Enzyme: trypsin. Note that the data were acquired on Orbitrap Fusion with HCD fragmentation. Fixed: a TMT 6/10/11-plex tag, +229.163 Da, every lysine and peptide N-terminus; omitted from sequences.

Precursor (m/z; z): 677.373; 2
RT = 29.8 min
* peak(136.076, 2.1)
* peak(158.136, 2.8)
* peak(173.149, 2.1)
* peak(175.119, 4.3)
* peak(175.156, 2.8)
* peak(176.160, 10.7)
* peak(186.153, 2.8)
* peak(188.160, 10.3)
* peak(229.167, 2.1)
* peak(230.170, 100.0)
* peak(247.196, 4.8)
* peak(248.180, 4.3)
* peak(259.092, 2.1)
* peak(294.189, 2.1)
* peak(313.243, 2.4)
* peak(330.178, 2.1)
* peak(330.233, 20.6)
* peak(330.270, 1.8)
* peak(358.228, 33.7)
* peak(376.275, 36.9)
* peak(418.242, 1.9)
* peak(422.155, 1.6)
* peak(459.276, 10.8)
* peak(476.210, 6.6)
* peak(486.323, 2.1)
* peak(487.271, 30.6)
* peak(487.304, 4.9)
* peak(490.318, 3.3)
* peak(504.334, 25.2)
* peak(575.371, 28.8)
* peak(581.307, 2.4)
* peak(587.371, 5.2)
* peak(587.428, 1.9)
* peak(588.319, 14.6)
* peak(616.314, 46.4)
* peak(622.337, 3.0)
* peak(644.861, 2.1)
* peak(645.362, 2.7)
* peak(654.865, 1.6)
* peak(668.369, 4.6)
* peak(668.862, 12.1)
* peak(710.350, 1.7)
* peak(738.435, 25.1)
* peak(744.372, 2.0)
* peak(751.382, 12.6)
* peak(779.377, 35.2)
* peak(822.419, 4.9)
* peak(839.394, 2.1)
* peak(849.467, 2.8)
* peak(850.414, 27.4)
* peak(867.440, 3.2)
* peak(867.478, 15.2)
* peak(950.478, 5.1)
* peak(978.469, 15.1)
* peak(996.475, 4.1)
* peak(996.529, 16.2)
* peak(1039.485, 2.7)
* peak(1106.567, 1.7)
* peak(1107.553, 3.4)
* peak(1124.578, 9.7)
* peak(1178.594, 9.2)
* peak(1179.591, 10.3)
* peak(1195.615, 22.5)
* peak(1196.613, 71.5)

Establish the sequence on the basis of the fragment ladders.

Charge 2+ and m/z 677.373 put the neutral mass of the precursor at 1352.731 Da.

We read the y series from the C-terminus, starting from water plus a proton (19.018):
y1 376.275: +357.257 = K(+229.16)
y2 504.334: +128.059 = Q
y3 575.371: +71.037 = A
y4 738.435: +163.064 = Y
y5 867.478: +129.043 = E
y6 996.529: +129.051 = E
Remaining mass between the last y ion and MH+: 357.21 = Q with the terminal +229.16

With a proton (1.007) as the starting point, the b ladder from the N-terminus reads:
b1 358.228: +357.221 = Q with the terminal +229.16
b2 487.271: +129.043 = E
b3 616.314: +129.043 = E
b4 779.377: +163.063 = Y
b5 850.414: +71.037 = A
b6 978.469: +128.055 = Q
From the last b ion to the whole peptide (MH+ - H2O): 357.26 = K(+229.16)

Peptide matched to the spectrum: QEEYAQK, computed mass 1352.734 Da.

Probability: 0.99
Ions assigned:
230.170  tag ion
616.314  b3+
376.275  y1+
779.377  b4+
358.228  b1+
487.271  b2+
575.371  y3+
850.414  b5+
504.334  y2+
738.435  y4+
330.233  a1+
996.529  y6+
867.478  y5+
978.469  b6+
588.319  a3+
751.382  a4+
668.862  parent-NH3++
459.276  a2+
950.478  a6+
487.304  y2-NH3+
822.419  a5+
668.369  parent-H2O++
849.467  y5-H2O+
486.323  y2-H2O+
259.092  internal EE
136.076  immonium Y
422.155  internal EEY